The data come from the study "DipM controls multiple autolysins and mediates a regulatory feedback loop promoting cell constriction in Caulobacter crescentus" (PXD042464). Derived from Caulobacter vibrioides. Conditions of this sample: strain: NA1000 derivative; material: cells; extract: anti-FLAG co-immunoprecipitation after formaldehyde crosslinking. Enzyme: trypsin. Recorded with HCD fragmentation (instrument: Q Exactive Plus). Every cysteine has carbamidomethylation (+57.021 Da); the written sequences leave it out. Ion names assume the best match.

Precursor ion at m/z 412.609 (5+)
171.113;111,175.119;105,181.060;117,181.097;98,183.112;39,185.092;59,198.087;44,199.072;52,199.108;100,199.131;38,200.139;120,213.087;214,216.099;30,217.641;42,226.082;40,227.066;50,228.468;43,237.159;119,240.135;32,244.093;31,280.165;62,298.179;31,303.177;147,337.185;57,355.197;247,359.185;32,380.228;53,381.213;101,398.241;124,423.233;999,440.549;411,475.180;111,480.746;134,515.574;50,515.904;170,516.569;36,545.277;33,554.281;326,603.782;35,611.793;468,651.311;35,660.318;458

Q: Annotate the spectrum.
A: 171.113 (internal PT-CO), 175.119 (y1), 181.097 (internal PT-H2O), 183.112 (b2-NH3), 185.092 (internal DP-CO), 199.108 (internal PT), 200.139 (b2), 213.087 (internal DP), 216.099 (internal QD-CO), 244.093 (internal QD), 280.165 (b3-NH3), 303.177 (y2), 359.185 (y5²⁺), 380.228 (b4-H2O), 381.213 (b4-NH3), 398.241 (b4), 423.233 (y6²⁺), 440.549 (y10³⁺), 475.180 (internal DPDF), 480.746 (y7²⁺), 545.277 (y8-H2O²⁺), 554.281 (y8²⁺), 611.793 (y9²⁺), 651.311 (y10-H2O²⁺), 660.318 (y10²⁺)

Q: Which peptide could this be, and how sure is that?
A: AKPTVQDPDFDKREEQR
Chance of being right: 99%
Other possibilities: none

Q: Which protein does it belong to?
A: Uncharacterized protein (CCNA_00375, A0A0H3C6P2), residues 29 to 45.